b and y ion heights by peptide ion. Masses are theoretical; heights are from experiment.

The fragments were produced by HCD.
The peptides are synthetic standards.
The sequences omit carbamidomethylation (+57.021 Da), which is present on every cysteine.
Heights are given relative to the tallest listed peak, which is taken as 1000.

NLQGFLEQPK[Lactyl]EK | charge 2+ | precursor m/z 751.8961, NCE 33
mz:147.113 int:136 <y1> | mz:228.134 int:248 <b2> | mz:276.155 int:80 <y2> | mz:356.193 int:171 <b3> | mz:413.214 int:65 <b4> | mz:476.271 int:115 <y3> | mz:560.283 int:26 <b5> | mz:573.324 int:1000 <y4> |
mz:701.383 int:115 <y5> | mz:802.409 int:24 <b7> | mz:830.425 int:327 <y6> | mz:943.509 int:295 <y7> | mz:1090.578 int:135 <y8> | mz:1147.599 int:539 <y9> | mz:1275.658 int:139 <y10>

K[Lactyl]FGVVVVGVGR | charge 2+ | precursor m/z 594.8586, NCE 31
mz:175.119 int:82 <y1> | mz:232.140 int:92 <y2> | mz:331.209 int:27 <y3> | mz:348.192 int:241 <b2> | mz:388.230 int:189 <y4> | mz:401.247 int:2 <b7++> | mz:405.213 int:345 <b3> | mz:479.292 int:2 <b9++> |
mz:487.299 int:209 <y5> | mz:504.282 int:138 <b4> | mz:586.367 int:313 <y6> | mz:603.350 int:55 <b5> | mz:685.436 int:585 <y7> | mz:702.419 int:37 <b6> | mz:784.504 int:104 <y8> | mz:841.525 int:1000 <y9> |
mz:858.508 int:1 <b8> | mz:988.594 int:233 <y10> | mz:1014.598 int:4 <b10>

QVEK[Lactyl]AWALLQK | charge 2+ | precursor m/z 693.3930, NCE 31
mz:147.113 int:615 <y1> | mz:228.134 int:451 <b2> | mz:275.171 int:603 <y2> | mz:357.177 int:467 <b3> | mz:388.255 int:722 <y3> | mz:443.227 int:183 <b7++> | mz:501.340 int:555 <y4> | mz:572.377 int:667 <y5> |
mz:579.830 int:8 <y9++> | mz:628.330 int:52 <b5> | mz:629.364 int:75 <y10++> | mz:758.456 int:652 <y6> | mz:829.493 int:1000 <y7> | mz:885.446 int:59 <b7> | mz:998.531 int:39 <b8> | mz:1029.609 int:255 <y8> |
mz:1111.615 int:3 <b9> | mz:1158.652 int:582 <y9> | mz:1239.673 int:13 <b10> | mz:1257.720 int:87 <y10>

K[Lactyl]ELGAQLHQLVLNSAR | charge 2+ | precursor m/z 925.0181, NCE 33
mz:175.119 int:273 <y1> | mz:246.156 int:58 <y2> | mz:330.166 int:480 <b2> | mz:333.188 int:143 <y3> | mz:443.250 int:281 <b3> | mz:447.231 int:243 <y4> | mz:500.271 int:70 <b4> | mz:519.296 int:150 <y9++> |
mz:560.315 int:438 <y5> | mz:571.309 int:137 <b5> | mz:639.867 int:36 <y11++> | mz:659.383 int:290 <y6> | mz:675.386 int:49 <y12++> | mz:699.367 int:148 <b6> | mz:703.897 int:204 <y13++> | mz:760.439 int:368 <y14++> |
mz:772.468 int:390 <y7> | mz:812.451 int:100 <b7> | mz:824.960 int:81 <y15++> | mz:900.526 int:692 <y8> | mz:949.510 int:150 <b8> | mz:1037.585 int:1000 <y9> | mz:1077.569 int:149 <b9> | mz:1150.669 int:532 <y10> |
mz:1190.653 int:137 <b10> | mz:1278.728 int:334 <y11> | mz:1289.721 int:153 <b11> | mz:1349.765 int:179 <y12> | mz:1402.805 int:46 <b12> | mz:1406.786 int:361 <y13> | mz:1516.848 int:31 <b13> | mz:1519.870 int:233 <y14>

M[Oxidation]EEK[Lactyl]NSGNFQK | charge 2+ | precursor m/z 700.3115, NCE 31
mz:147.113 int:645 <y1> | mz:275.171 int:440 <y2> | mz:277.085 int:914 <b2> | mz:297.156 int:12 <y5++> | mz:404.163 int:71 <b6++> | mz:406.128 int:739 <b3> | mz:422.240 int:356 <y3> | mz:432.674 int:2 <b7++> |
mz:497.751 int:57 <y8++> | mz:536.283 int:269 <y4> | mz:562.273 int:15 <y9++> | mz:563.229 int:59 <b9++> | mz:593.304 int:353 <y5> | mz:606.244 int:186 <b4> | mz:626.794 int:18 <y10++> | mz:680.336 int:749 <y6> |
mz:720.287 int:53 <b5> | mz:794.379 int:1000 <y7> | mz:807.319 int:76 <b6> | mz:978.383 int:70 <b8> | mz:994.495 int:729 <y8> | mz:1123.538 int:471 <y9> | mz:1125.452 int:46 <b9> | mz:1252.580 int:175 <y10> |
mz:1253.510 int:18 <b10>

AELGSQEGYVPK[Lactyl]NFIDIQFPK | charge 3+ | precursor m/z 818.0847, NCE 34
mz:147.113 int:276 <y1> | mz:201.087 int:323 <b2> | mz:244.166 int:1000 <y2> | mz:314.171 int:69 <b3> | mz:371.193 int:71 <b4> | mz:391.234 int:453 <y3> | mz:519.293 int:187 <y4> | mz:586.283 int:96 <b6> |
mz:632.377 int:320 <y5> | mz:661.361 int:72 <y10++> | mz:709.888 int:858 <y11++> | mz:715.326 int:100 <b7> | mz:747.404 int:645 <y6> | mz:772.347 int:167 <b8> | mz:860.488 int:579 <y7> | mz:935.411 int:237 <b9> |
mz:1007.556 int:325 <y8> | mz:1034.479 int:189 <b10> | mz:1121.599 int:746 <y9> | mz:1321.715 int:210 <y10> | mz:1418.768 int:484 <y11>

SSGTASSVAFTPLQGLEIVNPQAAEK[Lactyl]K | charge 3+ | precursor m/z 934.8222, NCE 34
mz:147.113 int:236 <y1> | mz:232.093 int:31 <b3> | mz:333.140 int:44 <b4> | mz:347.229 int:342 <y2> | mz:404.178 int:76 <b5> | mz:422.232 int:154 <y7++> | mz:476.271 int:157 <y3> | mz:479.254 int:31 <y8++> |
mz:491.210 int:68 <b6> | mz:547.309 int:206 <y4> | mz:578.242 int:29 <b7> | mz:618.346 int:267 <y5> | mz:677.310 int:53 <b8> | mz:746.404 int:75 <y6> | mz:748.347 int:74 <b9> | mz:843.457 int:1000 <y7> |
mz:895.416 int:104 <b10> | mz:957.500 int:694 <y8> | mz:996.463 int:109 <b11> | mz:1056.568 int:536 <y9> | mz:1093.516 int:34 <b12> | mz:1169.652 int:240 <y10> | mz:1206.600 int:54 <b13> | mz:1298.695 int:227 <y11> |
mz:1391.680 int:77 <b15> | mz:1468.801 int:174 <y13> | mz:1806.996 int:29 <y16>

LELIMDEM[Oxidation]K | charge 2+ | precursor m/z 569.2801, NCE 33
mz:147.113 int:936 <y1> | mz:243.134 int:1000 <b2> | mz:294.148 int:135 <y2> | mz:356.218 int:154 <b3> | mz:423.191 int:93 <y3> | mz:538.218 int:146 <y4> | mz:669.258 int:479 <y5> | mz:782.342 int:258 <y6> |
mz:895.426 int:362 <y7> | mz:1024.469 int:145 <y8>